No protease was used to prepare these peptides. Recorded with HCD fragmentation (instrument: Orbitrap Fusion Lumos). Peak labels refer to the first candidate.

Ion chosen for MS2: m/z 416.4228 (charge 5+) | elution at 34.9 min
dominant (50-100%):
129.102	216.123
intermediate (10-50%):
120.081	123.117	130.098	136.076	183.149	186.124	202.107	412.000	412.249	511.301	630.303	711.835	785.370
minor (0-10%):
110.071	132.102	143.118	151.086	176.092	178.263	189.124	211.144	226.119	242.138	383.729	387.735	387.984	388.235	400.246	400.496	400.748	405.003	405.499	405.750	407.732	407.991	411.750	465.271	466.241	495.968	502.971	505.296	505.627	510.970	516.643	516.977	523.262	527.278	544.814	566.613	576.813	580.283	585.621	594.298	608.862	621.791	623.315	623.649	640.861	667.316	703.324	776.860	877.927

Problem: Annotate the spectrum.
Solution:
mz,ion
110.071,imm H
120.081,imm F
136.076,imm Y
183.149,a2
211.144,b2
466.241,y4
566.613,y14+++
580.283,y5
585.621,y15+++
621.791,y11-NH3++
623.315,y16+++
623.649,y16+++ isotope
630.303,y11++
667.316,y6
703.324,y12-NH3++
711.835,y12++
776.860,y13-NH3++
785.370,y13++
877.927,y15++

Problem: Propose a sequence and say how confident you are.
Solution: IPLGKFYNNRAHSNYRAG (90%)

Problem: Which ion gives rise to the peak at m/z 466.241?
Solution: m/z 466.241 represents y4, namely the last 4 residues (YRAG), charge 1+.